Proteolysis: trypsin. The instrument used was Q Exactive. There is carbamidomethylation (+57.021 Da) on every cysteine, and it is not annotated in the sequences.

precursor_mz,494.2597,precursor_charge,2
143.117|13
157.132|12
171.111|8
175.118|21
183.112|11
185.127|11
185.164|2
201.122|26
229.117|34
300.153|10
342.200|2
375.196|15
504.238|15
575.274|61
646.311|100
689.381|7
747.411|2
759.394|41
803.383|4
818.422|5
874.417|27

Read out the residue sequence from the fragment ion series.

The neutral mass calculated from the precursor m/z 494.2597 and charge 2+ is 986.505 Da.

From a start of water plus a proton (19.018), the y ions read from the C-terminal end:
y1 175.118: +156.100 = R
y3 375.196: +200.078 = a gap consistent with A + E
y4 504.238: +129.042 = E
y5 575.274: +71.036 = A
y6 646.311: +71.037 = A
y7 759.394: +113.083 = L/I
y8 874.417: +115.023 = D
Last y ion to whole peptide (MH+): 113.10 = L/I

With a proton (1.007) as the starting point, the b ladder from the N-terminus reads:
b2 229.117: +228.110 = a gap consistent with D + L/I, or E + V, or M + P
b3 342.200: +113.083 = L/I

These steps get as far as LDLAAE[200.078]R, leaving the gaps open. Each L may be isoleucine.

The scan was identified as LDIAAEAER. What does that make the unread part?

200.078 Da is AE, whose residues add up to 200.080.
Peptide mass: 986.503 Da (calculated).

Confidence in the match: 0.99
Assignments: 646.311: y_6+, 575.274: y_5+, 759.394: y_7+, 229.117: b_2+, 874.417: y_8+, 201.122: a_2+, 175.118: y_1+, 504.238: y_4+, 375.196: y_3+, 157.132: int(IA-CO), 185.127: int(IA), 300.153: int(DIA), 342.200: b_3+